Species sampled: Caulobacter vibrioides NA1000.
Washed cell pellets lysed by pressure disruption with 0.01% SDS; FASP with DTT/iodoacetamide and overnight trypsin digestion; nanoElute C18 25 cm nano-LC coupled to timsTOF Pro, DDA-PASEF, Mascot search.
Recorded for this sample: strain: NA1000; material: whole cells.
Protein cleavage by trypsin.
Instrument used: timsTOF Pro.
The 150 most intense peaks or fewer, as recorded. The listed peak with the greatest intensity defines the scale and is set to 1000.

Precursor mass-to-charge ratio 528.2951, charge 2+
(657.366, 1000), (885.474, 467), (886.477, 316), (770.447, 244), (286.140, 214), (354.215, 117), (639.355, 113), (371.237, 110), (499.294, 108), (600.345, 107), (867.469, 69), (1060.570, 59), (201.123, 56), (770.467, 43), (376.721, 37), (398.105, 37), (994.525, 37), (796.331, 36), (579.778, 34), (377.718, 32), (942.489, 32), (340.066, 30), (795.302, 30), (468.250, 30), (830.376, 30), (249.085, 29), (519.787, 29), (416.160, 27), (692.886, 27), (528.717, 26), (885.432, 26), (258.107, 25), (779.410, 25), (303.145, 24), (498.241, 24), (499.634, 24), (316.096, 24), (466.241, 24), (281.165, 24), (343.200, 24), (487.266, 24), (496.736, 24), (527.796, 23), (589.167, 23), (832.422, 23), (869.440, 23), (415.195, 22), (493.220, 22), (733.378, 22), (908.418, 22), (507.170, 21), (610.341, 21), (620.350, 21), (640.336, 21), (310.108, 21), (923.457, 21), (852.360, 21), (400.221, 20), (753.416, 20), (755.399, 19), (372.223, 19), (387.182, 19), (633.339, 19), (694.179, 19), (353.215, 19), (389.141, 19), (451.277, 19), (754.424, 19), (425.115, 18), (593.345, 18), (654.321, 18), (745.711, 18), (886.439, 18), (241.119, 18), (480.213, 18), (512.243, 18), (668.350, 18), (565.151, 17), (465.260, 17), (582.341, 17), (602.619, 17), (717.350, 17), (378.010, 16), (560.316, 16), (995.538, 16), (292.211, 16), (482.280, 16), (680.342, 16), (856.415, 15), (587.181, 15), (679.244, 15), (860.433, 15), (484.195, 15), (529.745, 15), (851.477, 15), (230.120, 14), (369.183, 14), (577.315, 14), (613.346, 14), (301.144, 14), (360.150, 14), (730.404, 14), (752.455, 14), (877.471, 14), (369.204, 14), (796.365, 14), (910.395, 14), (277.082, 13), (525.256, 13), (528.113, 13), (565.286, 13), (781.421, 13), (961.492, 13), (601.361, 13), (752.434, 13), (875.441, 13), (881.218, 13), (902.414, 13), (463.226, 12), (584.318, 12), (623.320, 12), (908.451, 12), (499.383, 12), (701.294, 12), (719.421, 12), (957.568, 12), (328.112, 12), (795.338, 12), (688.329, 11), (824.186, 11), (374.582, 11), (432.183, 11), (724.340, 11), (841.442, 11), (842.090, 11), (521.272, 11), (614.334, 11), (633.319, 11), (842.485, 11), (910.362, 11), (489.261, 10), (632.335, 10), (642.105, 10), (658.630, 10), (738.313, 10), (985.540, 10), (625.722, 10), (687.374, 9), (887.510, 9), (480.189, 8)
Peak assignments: 286.140 -> b3; 354.215 -> y3-NH3; 371.237 -> y3; 376.721 -> y7-H2O++; 482.280 -> y4-NH3; 499.294 -> y4; 519.787 -> precursor-NH3++; 582.341 -> y5-H2O; 600.345 -> y5; 639.355 -> y6-H2O; 640.336 -> y6-NH3; 657.366 -> y6; 752.434 -> y7-H2O; 753.416 -> y7-NH3; 754.424 -> y7-NH3 isotope; 770.447 -> y7; 867.469 -> y8-H2O; 885.474 -> y8; 886.477 -> y8 isotope
Proposed peptide: AVDIGTQPVR (99%)
Mods: none; Explained intensity: 56%; Protein: Uncharacterized protein (CCNA_03889, A0A0H3ICS0); Location: 44-53; Species: Caulobacter vibrioides; Precursor neutral mass: 1054.576 Da